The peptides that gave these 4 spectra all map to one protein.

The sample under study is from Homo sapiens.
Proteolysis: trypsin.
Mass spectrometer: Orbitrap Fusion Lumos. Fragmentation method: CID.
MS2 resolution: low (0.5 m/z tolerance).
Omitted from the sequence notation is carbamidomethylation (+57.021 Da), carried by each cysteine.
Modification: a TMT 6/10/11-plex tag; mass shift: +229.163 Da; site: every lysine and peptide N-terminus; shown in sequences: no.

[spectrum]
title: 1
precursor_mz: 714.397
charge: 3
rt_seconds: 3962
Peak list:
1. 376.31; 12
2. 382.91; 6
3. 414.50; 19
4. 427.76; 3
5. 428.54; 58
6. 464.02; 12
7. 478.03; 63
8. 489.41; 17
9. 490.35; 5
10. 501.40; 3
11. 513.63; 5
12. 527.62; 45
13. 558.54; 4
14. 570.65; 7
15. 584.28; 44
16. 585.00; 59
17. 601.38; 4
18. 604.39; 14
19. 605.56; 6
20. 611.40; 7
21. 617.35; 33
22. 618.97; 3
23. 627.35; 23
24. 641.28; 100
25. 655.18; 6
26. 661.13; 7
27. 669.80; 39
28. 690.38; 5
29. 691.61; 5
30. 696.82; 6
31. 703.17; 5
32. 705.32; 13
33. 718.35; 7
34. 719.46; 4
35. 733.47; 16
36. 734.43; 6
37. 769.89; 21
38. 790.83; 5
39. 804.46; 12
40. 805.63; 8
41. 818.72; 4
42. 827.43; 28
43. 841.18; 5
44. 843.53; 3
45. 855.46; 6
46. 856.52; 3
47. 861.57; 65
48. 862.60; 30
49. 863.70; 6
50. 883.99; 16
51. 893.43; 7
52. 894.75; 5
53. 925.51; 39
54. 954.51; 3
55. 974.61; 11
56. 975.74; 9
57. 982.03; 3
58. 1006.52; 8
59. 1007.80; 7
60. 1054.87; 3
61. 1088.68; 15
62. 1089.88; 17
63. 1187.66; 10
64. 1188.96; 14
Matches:
- SAIGCHVVNIGAEDLK, probability 99%
Interpreted peaks:
b10^2+	641.28
y6	861.57
b7^2+	478.03
b6^2+	428.54
b8^2+	527.62
b9^2+	584.28
b11^2+	669.80
y6 iso1	862.60
b13^2+	769.89
y2	489.41
y4	733.47
y8	1088.68
y3	604.39
b12^2+	705.32
y1	376.31
y5	804.46
y7	974.61
y9	1187.66
y5 iso1	805.63
b5	718.35
y4 iso1	734.43
y3 iso1	605.56
b6	855.46
a5	690.38
y2 iso1	490.35
y6-18	843.53
b3	501.40
b6 iso1	856.52
b7	954.51

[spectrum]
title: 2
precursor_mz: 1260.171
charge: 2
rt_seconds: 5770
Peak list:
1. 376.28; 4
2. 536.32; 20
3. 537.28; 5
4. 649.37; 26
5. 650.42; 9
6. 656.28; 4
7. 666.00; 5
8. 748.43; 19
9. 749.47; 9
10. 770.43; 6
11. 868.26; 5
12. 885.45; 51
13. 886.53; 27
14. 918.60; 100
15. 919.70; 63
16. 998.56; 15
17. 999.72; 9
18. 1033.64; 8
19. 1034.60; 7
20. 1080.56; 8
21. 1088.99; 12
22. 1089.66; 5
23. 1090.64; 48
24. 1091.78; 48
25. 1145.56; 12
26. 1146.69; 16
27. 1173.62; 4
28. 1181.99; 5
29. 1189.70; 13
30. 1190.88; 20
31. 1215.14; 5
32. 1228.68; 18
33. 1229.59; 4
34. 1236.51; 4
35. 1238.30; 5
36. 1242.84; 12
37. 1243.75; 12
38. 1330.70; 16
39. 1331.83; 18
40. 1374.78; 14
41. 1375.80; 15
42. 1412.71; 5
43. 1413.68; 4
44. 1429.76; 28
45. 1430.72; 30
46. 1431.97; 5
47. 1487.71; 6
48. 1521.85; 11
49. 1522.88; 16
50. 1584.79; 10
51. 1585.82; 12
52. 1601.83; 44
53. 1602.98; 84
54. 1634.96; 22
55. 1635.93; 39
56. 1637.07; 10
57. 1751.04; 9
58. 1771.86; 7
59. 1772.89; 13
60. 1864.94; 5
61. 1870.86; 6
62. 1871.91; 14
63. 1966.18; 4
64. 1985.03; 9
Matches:
- NPNTNDLFNAVGDGIVLCK, probability 99%
Interpreted peaks:
y6	918.60
y6 iso1	919.70
b6	885.45
y8	1090.64
b13	1601.83
b11 iso1	1430.72
b11	1429.76
b6 iso1	886.53
y3	649.37
y13	1634.96
y2	536.32
y4	748.43
b10	1330.70
b7	998.56
y11 iso1	1375.80
y11	1374.78
y9	1189.70
b8	1145.56
y10-17	1243.75
y12	1521.85
b13-17	1584.79
y3 iso1	650.42
b7 iso1	999.72
y4 iso1	749.47
y7	1033.64
b15	1771.86
y7 iso1	1034.60
b5	770.43
b16	1870.86
b11-17	1412.71
b11-17 iso1	1413.68
b4	656.28
y1	376.28
b17-18	1966.18

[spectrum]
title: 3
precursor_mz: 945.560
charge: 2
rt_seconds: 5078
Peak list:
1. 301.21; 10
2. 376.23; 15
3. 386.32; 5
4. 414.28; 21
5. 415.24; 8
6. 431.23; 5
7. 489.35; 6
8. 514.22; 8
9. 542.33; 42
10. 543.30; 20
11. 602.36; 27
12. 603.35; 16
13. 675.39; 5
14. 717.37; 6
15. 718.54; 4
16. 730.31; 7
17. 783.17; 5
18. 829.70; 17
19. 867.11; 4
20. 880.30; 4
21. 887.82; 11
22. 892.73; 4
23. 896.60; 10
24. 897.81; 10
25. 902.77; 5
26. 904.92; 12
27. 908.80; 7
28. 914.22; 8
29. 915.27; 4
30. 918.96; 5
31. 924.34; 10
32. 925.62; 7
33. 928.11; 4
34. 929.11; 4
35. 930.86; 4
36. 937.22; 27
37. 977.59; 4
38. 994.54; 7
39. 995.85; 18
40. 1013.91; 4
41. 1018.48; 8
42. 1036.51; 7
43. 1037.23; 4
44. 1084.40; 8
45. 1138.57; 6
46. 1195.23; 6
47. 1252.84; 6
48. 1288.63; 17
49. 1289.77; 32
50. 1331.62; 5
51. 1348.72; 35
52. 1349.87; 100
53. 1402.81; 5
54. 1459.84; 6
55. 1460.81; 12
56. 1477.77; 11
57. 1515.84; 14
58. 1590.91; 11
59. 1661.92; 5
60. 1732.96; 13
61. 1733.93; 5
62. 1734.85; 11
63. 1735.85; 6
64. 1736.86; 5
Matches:
- AIQPGSINYDLLK, probability 99%
Interpreted peaks:
b3	542.33
y10	1348.72
y3	602.36
b2	414.28
b3 iso1	543.30
b10	1288.63
y1	376.23
b7	896.60
b1	301.21
a3	514.22
b2 iso1	415.24
y6	994.54
y4	717.37
y2	489.35
y11-17	1459.84
a2	386.32
y10-17	1331.62
y6-17	977.59

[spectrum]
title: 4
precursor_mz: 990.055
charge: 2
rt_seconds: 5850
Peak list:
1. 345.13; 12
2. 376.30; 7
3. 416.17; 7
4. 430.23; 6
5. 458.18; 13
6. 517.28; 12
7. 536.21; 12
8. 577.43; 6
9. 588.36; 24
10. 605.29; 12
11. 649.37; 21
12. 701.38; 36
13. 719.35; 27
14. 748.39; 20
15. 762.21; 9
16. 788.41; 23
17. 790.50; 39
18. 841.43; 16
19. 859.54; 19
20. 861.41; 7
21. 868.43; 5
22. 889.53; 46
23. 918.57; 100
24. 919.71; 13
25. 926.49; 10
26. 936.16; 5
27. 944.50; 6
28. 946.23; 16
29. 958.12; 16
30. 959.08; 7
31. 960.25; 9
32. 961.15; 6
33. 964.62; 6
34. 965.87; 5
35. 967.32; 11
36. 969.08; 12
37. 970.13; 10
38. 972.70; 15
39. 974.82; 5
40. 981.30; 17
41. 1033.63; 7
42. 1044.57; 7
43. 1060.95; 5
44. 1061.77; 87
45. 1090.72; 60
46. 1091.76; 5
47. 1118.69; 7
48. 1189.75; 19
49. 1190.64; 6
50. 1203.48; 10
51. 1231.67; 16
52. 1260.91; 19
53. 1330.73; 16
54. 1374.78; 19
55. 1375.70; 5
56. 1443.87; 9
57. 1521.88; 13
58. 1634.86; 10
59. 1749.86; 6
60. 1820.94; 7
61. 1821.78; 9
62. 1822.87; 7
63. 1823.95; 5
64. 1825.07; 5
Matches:
- DLFNAVGDGIVLCK, probability 99%
Interpreted peaks:
y6	918.57
y8	1090.72
b6	889.53
b5	790.50
b4-18	701.38
b4	719.35
b3-17	588.36
y3	649.37
y4	748.39
y11	1374.78
y9	1189.75
y10	1260.91
prec-18^2+	981.30
b10	1231.67
b11	1330.73
y6 iso1	919.71
y12	1521.88
b2	458.18
y7^2+	517.28
y2	536.21
b3	605.29
b1	345.13
y13	1634.86
b12	1443.87
b8-17	1044.57
y7	1033.63
y1	376.30
b9	1118.69
a3	577.43
y9 iso1	1190.64
a2	430.23
y8 iso1	1091.76
y11 iso1	1375.70

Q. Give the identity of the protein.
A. Plastin-2 (LCP1, P13796).

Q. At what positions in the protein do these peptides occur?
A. NPNTNDLFNAVGDGIVLCK (147-165), DLFNAVGDGIVLCK (152-165), SAIGCHVVNIGAEDLK (202-217), AIQPGSINYDLLK (558-570).

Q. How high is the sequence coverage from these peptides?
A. The peptides cover 48 of the 627 residues, i.e. 8%.